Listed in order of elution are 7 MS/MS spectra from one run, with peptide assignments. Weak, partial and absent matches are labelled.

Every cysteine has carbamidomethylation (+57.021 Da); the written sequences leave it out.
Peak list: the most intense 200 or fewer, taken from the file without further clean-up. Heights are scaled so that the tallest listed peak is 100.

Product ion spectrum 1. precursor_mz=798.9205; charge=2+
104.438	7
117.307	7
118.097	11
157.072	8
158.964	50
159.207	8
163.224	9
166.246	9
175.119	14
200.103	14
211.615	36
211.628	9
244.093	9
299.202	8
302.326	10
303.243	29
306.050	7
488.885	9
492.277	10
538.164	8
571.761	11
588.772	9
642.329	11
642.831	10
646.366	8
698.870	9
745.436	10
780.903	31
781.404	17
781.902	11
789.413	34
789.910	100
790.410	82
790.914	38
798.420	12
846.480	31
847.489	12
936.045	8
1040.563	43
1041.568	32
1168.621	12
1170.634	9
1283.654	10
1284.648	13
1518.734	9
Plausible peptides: {"QAIDQGHTVVCLVR at M+1": "high, 99%"}
PTMs: only the fixed ones | Calculated mass: 1594.8250 Da | Organism: Synechocystis sp. | Precursor neutral mass: 1595.826 Da (M+1 peak)
Annotated peaks:
175.12	y1
646.37	y5
745.44	y6
846.48	y7
492.28	y8²⁺
1040.56	y9
1168.62	y10
1283.65	y11
642.33	y11²⁺
698.87	y12²⁺
200.10	b2
789.41	precursor-H2O²⁺
789.91	precursor-NH3²⁺
798.42	precursor²⁺
244.09	int(DQ)
642.83	y11²⁺ iso1
790.41	precursor-NH3²⁺ iso1
790.91	precursor-NH3²⁺ iso2
847.49	y7 iso1
1041.57	y9 iso1
1284.65	y11 iso1

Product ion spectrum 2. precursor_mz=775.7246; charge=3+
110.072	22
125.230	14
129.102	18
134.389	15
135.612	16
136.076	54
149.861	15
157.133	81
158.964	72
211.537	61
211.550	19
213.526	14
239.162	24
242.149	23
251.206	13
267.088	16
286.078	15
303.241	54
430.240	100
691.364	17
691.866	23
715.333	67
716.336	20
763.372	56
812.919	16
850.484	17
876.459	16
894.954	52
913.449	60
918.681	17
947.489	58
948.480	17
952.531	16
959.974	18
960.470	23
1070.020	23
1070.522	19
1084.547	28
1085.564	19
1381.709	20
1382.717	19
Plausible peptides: {"ALGYMYDKPTVHALFADAPSR at M+2": "high, 99%"}
PTMs: none | Calculated mass: 2322.1467 Da | Organism: Synechocystis sp. | Precursor neutral mass: 2324.152 Da (M+2 peak)
Annotated peaks:
430.24	y4
763.37	y7
876.46	y8
947.49	y9
1084.55	y10
1381.71	y13
691.36	y13²⁺
812.92	y15²⁺
959.97	y17²⁺
1070.02	y19²⁺
242.15	b3
157.13	a2
110.07	immonium H
136.08	immonium Y
691.87	y13²⁺ iso1
960.47	y17²⁺ iso1
1070.52	y19²⁺ iso1
1382.72	y13 iso1

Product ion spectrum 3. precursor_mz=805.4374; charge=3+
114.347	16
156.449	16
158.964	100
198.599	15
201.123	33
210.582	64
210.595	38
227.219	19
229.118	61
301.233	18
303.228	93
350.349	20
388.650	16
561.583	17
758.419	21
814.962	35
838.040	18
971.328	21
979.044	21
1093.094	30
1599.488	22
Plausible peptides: {"VENNTQVIVSGIDKELLGNTAAK at M+1": "low, 60%"}
Precursor neutral mass: 2413.290 Da (M+1 peak)
Annotated peaks:
758.42	y15²⁺
814.96	y16²⁺
979.04	y19²⁺
1093.09	y21²⁺
229.12	b2
201.12	a2

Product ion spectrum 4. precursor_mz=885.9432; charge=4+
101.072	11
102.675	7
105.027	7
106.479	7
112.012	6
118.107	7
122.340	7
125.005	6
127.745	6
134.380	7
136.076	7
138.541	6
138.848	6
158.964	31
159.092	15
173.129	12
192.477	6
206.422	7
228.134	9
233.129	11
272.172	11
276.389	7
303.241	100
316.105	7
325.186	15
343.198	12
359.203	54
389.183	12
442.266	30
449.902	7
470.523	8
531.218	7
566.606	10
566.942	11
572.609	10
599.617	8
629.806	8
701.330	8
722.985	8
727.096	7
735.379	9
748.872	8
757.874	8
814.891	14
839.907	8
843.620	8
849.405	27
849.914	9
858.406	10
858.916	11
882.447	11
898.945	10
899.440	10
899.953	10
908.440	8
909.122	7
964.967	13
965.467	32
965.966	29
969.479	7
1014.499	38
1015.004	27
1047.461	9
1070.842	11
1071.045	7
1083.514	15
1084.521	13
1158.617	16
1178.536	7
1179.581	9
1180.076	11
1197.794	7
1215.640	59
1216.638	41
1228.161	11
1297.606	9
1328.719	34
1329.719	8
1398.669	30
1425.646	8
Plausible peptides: {"RAAEYM[Oxidation]THAPLGSLNSVGGVITDVNSFNYVSPR at M+2": "fairly high, 90%"}
PTMs: oxidation on M6 | Calculated mass: 3537.7311 Da | Organism: Synechocystis sp. | Precursor neutral mass: 3539.744 Da (M+2 peak)
Annotated peaks:
272.17	y2
359.20	y3
735.38	y6
882.45	y7
969.48	y8
1083.51	y9
1297.61	y11
1398.67	y12
1047.46	b9
701.33	b13²⁺
757.87	b14²⁺
814.89	b15²⁺
858.41	b16²⁺
572.61	b16³⁺
964.97	b19²⁺
1014.50	b20²⁺
1071.05	b21²⁺
748.87	b14-H2O²⁺
849.41	b16-H2O²⁺
898.95	b17-H2O²⁺
136.08	immonium Y
849.91	b16-H2O²⁺ iso1
858.92	b16²⁺ iso1
899.44	b17-H2O²⁺ iso1
965.47	b19²⁺ iso1
965.97	b19²⁺ iso2
1015.00	b20²⁺ iso1
1084.52	y9 iso1

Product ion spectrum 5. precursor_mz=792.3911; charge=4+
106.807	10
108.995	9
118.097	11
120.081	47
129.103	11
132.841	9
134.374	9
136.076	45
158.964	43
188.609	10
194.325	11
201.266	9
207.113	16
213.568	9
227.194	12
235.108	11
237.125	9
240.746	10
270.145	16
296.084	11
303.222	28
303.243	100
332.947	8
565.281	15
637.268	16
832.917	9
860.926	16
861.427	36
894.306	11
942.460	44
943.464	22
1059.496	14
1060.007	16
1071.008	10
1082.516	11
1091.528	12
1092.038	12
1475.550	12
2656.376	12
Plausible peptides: {"FSVEQTGVTVSFYGGALDGQTFSNPSDVKK at M+1": "low, 60%"}
Precursor neutral mass: 3165.535 Da (M+1 peak)
Annotated peaks:
860.93	y17²⁺
942.46	y18²⁺
1059.50	y20²⁺
235.11	b2
129.10	y1-H2O
207.11	a2
120.08	immonium F
136.08	immonium Y
861.43	y17²⁺ iso1

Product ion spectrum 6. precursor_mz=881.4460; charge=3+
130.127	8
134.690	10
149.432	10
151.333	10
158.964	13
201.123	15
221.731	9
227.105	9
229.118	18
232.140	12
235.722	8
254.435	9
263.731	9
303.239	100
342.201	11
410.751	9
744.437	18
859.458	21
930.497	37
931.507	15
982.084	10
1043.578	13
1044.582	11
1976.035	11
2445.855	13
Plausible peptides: {"VELTENHYNLQQELADALQSLGR at M+1": "fairly high, 90%"}
PTMs: none | Calculated mass: 2640.3144 Da | Organism: Synechocystis sp. | Precursor neutral mass: 2641.316 Da (M+1 peak)
Annotated peaks:
232.14	y2
744.44	y7
859.46	y8
930.50	y9
1043.58	y10
229.12	b2
342.20	b3
201.12	a2
931.51	y9 iso1
1044.58	y10 iso1

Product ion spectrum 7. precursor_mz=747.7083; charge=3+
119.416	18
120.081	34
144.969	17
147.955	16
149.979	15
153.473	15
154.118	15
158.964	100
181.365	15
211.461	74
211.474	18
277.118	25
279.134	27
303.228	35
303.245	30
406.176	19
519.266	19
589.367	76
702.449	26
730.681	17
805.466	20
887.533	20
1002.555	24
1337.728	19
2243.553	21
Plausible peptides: {"EFFILTDENEDGQLTLSIR at M+1": "fairly high, 90%"}
PTMs: none | Calculated mass: 2239.1008 Da | Organism: Synechocystis sp. | Precursor neutral mass: 2240.103 Da (M+1 peak)
Annotated peaks:
589.37	y5
702.45	y6
887.53	y8
1002.56	y9
277.12	b2
406.18	b3-H2O
120.08	immonium F

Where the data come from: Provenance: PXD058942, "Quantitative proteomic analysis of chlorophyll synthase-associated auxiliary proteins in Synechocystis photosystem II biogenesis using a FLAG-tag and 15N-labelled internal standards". The sample was obtained from Synechocystis sp. PCC 6803. Thylakoid membranes solubilized with dodecyl-maltoside and glycol-diosgenin; anti-FLAG immunoaffinity purification of FLAG-ChlG; eluate spiked with 15N-labelled concatenated peptide standard; Lys-C/trypsin digestion; LC-MS/MS on Q Exactive HF. Sample conditions: strain: FLAG-ChlG/ΔchlG/ΔhliC; genotype: FLAG-tagged ChlG, chlG deletion, hliC knockout; material: thylakoid membranes; treatment: high light (300 µmol photons m-2 s-1); time: 2 h high light; medium: BG11; extract: anti-FLAG pulldown of FLAG-ChlG complexes. Proteins were proteolysed with trypsin. Analysis was carried out on Q Exactive HF.